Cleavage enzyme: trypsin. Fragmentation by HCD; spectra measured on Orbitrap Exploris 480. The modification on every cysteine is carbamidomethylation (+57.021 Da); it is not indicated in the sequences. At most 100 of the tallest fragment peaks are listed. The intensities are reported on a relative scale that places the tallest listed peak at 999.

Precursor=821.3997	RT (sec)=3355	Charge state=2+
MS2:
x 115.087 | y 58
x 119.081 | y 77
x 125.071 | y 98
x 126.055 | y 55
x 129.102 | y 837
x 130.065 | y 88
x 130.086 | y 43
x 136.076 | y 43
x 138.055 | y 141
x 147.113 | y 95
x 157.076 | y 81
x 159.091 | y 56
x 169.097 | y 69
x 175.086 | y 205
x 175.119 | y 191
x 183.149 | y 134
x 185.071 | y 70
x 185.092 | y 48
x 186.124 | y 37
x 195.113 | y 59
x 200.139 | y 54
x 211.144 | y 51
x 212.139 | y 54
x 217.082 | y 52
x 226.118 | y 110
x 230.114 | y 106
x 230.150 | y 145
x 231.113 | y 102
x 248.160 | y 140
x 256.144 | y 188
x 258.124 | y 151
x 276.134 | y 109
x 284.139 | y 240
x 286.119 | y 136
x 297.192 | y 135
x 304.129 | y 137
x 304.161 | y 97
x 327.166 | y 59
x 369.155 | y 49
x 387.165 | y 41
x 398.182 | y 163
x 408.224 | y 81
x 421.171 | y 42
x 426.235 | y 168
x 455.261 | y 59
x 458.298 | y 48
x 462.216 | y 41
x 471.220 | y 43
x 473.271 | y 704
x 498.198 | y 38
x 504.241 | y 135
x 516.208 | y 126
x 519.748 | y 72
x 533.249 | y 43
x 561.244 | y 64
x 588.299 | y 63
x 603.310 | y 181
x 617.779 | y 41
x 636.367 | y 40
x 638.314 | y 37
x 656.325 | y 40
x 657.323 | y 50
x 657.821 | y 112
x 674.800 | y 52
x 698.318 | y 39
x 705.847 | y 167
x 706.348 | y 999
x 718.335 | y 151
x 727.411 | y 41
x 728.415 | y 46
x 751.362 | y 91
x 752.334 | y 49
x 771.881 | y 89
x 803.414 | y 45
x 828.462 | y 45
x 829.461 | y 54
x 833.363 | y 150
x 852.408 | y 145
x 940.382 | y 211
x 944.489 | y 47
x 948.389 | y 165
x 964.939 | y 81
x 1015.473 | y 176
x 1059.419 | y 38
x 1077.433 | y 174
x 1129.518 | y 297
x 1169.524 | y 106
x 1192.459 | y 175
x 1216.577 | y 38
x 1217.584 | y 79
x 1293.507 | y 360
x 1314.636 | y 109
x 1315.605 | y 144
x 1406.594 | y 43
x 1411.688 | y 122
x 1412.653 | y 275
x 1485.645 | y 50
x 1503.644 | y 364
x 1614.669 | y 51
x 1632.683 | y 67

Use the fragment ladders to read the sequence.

The precursor sits at m/z 821.3997 with charge 2+, so the neutral mass is 1640.785 Da.

The y-ion series, read from the C-terminus, with a start of 19.018 (water plus a proton):
y1 147.113: +128.095 = K
y2 248.160: +101.047 = T
y4 473.271: +225.111 = a gap that could be P + Q
y5 588.299: +115.028 = D
y6 751.362: +163.063 = Y
y7 852.408: +101.046 = T
y8 1015.473: +163.065 = Y
y9 1129.518: +114.045 = N
y10 1315.605: +186.087 = W
y11 1412.653: +97.048 = P
How far from the last y ion to MH+? 229.14 = a gap that could be K + T

b fragments, read from the N-terminus, starting with one proton (1.007):
b2 230.150: +229.143 = a gap that could be K + T
b ion 1169.524: +939.374 = a stretch of undetermined residues

That gives {229.143}PWNYTYD{225.111}TK; these steps do not settle the rest.

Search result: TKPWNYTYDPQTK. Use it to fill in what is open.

TK weighs 229.143, for the gap of 229.143.
PQ weighs 225.111, for the gap of 225.111.
Total: 1640.783 Da calculated, 1640.785 Da from the precursor.

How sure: high, 99%
Interpreted peaks: y1-H2O at 129.10 | y1-NH3 at 130.09 | imm(Y) at 136.08 | y1 at 147.11 | imm(W) at 159.09 | b2-H2O at 212.14 | b2 at 230.15 | y2 at 248.16 | int PQT at 327.17 | int PWN at 398.18 | y4-H2O at 455.26 | y4 at 473.27 | int PWNY at 561.24 | y5 at 588.30 | y11-NH3 2+ at 698.32 | y6 at 751.36 | y7 at 852.41 | y8 at 1015.47 | y9 at 1129.52 | b9 at 1169.52 | y10 at 1315.61 | y11 at 1412.65